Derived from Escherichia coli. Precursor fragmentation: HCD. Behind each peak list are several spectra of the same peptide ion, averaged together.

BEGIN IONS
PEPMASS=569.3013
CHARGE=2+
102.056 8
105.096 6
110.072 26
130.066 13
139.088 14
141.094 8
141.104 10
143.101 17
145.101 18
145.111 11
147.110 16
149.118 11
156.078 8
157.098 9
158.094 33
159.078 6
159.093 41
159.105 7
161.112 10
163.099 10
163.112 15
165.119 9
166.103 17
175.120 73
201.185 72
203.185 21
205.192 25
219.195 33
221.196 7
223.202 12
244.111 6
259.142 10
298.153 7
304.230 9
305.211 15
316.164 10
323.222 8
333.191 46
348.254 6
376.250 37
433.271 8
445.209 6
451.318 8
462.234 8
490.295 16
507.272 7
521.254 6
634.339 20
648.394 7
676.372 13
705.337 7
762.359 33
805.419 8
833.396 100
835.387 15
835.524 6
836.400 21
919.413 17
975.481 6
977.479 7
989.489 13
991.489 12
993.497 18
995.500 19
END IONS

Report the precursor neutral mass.
The expression (m/z − 1.00728) × 2 evaluates to 1136.588 Da.

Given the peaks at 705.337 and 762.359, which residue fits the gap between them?
The observed gap, 57.022, agrees with the residue mass of glycine (G), 57.021.

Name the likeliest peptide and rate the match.
1. (itraq8)-AGGWEGTR (99%)

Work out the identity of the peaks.
m/z 175.120: y1
m/z 333.191: y3
m/z 159.093: W immonium
m/z 376.250: b1
m/z 158.094: y1-NH3
m/z 762.359: y7
m/z 490.295: b3
m/z 305.211: cleaved tag
m/z 676.372: b4
m/z 259.142: y2-NH3
m/z 316.164: y3-NH3
m/z 433.271: b2
m/z 102.056: E immonium
m/z 805.419: b5
m/z 462.234: y4
m/z 705.337: y6
m/z 445.209: y4-NH3
m/z 348.254: a1